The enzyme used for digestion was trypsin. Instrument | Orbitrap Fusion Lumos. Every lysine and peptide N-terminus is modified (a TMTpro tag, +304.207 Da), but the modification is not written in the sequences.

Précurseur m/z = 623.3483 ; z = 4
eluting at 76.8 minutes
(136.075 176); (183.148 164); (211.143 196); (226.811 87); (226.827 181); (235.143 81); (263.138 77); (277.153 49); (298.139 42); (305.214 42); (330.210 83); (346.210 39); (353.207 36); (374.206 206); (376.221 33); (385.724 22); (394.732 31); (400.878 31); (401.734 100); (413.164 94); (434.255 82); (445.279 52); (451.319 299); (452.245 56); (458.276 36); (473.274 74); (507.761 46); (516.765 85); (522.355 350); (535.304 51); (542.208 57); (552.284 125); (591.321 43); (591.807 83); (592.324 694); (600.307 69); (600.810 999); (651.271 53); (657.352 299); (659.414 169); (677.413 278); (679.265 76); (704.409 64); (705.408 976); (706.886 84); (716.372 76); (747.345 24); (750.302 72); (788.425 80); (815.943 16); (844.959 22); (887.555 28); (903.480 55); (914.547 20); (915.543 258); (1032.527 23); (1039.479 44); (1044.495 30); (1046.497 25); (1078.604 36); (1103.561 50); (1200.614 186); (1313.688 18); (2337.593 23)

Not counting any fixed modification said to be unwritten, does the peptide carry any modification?
Negative.

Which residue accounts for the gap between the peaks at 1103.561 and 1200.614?
The match is proline (P): gap 97.053, residue mass 97.053.

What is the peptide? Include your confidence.
1) ETGIPLYVLPAEDEHAK (prob. 0.99)

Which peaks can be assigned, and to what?
136.075 imm Y, 183.148 int(IP-28), 211.143 int(IP), 235.143 int(YV-28), 263.138 int(YV), 277.153 int(LY), 298.139 int(PAE), 305.214 tag ion, 330.210 y3(2+), 374.206 int(PLY), 376.221 int(LYV), 385.724 y4-18(2+), 394.732 y4(2+), 400.878 y8(3+), 413.164 int(PAED), 434.255 b1, 451.319 y1, 452.245 y5(2+), 473.274 int(PLYV), 507.761 y6-18(2+), 516.765 y6(2+), 522.355 y2, 535.304 b2, 542.208 int(PAEDE), 552.284 y7(2+), 591.807 y8-18(2+), 592.324 b3, 600.810 y8(2+), 657.352 y9(2+), 659.414 y3, 677.413 a4, 679.265 int(PAEDEH), 705.408 b4, 706.886 y10(2+), 788.425 y11(2+), 844.959 y12(2+), 887.555 a6, 903.480 y5, 915.543 b6, 1032.527 y6, 1078.604 b7, 1103.561 y7, 1200.614 y8, 1313.688 y9

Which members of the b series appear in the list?
b1, b2, b3, b4, b6 and b7.

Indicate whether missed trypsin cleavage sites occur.
None.

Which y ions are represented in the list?
y1, y2, y3, y4, y5, y6, y7, y8, y9, y10, y11 and y12.

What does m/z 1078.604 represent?
The signal at m/z 1078.604 is annotated b7: the first 7 residues (ETGIPLY), charge 1+.